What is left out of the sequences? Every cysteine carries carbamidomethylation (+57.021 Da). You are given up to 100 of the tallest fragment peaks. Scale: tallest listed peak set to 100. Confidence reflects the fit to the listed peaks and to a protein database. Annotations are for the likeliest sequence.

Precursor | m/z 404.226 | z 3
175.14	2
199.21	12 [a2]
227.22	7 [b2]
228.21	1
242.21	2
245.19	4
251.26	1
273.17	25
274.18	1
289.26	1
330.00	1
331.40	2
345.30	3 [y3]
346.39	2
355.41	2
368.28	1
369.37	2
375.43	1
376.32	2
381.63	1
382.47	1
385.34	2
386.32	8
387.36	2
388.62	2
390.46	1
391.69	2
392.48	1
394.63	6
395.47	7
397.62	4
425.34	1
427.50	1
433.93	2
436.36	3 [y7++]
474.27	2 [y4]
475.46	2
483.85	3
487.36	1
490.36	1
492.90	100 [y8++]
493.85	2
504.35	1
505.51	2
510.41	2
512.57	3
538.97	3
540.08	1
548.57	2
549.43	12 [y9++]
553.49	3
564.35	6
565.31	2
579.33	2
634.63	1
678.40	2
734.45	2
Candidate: LILHEMEAVR
P(correct): 99%
Not ruled out: none in contention
Modifications: none
Elemental formula: C53H91N15O15S
Theoretical neutral mass: 1209.6540 Da
Matched intensity: 51%
Bond coverage: 5 of 9
Order not fixed by the main ion series: H4-M6, A8-R10

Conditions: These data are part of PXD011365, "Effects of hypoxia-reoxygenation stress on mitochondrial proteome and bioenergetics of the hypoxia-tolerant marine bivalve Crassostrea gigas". Biological source: Magallana gigas. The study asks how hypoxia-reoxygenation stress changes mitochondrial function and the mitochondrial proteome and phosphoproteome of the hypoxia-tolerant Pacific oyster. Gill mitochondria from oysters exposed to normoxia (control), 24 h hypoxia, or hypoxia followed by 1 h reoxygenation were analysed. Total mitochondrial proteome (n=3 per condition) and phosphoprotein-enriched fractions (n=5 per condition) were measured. Sample conditions: material: gill mitochondria; extract: phosphoprotein-enriched mitochondrial proteins. Cleavage enzyme: trypsin. The spectra were recorded with CID fragmentation. The fragment scans are low resolution (about ±0.5 m/z).